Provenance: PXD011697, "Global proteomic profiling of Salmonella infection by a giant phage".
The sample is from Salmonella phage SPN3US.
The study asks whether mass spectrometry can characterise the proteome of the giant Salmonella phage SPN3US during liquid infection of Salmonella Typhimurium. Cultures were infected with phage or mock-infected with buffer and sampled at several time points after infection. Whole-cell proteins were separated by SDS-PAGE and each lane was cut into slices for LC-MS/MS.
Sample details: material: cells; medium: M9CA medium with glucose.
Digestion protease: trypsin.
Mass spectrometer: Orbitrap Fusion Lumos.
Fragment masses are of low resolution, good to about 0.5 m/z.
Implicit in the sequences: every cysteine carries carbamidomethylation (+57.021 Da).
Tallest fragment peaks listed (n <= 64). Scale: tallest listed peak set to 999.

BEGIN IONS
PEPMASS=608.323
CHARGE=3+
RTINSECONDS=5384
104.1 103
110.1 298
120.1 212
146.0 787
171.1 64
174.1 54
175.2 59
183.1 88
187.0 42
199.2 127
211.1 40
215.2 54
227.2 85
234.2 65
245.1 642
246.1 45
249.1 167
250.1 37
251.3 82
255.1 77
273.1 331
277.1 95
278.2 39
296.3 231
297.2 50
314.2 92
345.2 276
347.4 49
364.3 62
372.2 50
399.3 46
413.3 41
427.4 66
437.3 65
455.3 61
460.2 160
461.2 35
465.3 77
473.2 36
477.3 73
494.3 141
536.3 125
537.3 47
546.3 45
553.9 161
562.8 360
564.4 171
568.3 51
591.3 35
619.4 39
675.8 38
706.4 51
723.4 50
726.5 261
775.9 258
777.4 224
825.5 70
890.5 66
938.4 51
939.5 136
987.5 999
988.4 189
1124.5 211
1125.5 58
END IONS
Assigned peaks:
y1+ +R	175.2
y3+ +GL	345.2
y4+ +D	460.2
y6+ +MD	706.4
y7+ +A	777.4
y8+ +I	890.5
y9+ +P	987.5
y9++	494.3
y10+ +H	1124.5
y10++	562.8
y11++ +I	619.4
y12++ +L	675.8
y13++ +T	726.5
y14++ +V	775.9
b1+ +(+26)-M(ox)	174.1
b2+ +V	273.1
b3+ +V	372.2
b4+ +T	473.2
y10-H2O++	553.9
b2-H2O+	255.1
b4-H2O+	455.3
b5-H2O+	568.3
a1+	146.0
a2+	245.1
immonium M	104.1
immonium H	110.1
y4+ M+1	461.2
y9+ M+1	988.4
y10+ M+1	1125.5
Possible identities: {"(+26)-M(ox)VVTLIHPIAMDDGLR": 0.90}
Modified residues: an acetaldehyde adduct on the N-terminus and oxidation on M1 | Calculated monoisotopic mass: 1821.9481 Da | Matched intensity: 68% | Backbone bonds with an ion: 13 of 15 | Order not fixed by the main ion series: M11-D12, G14-L15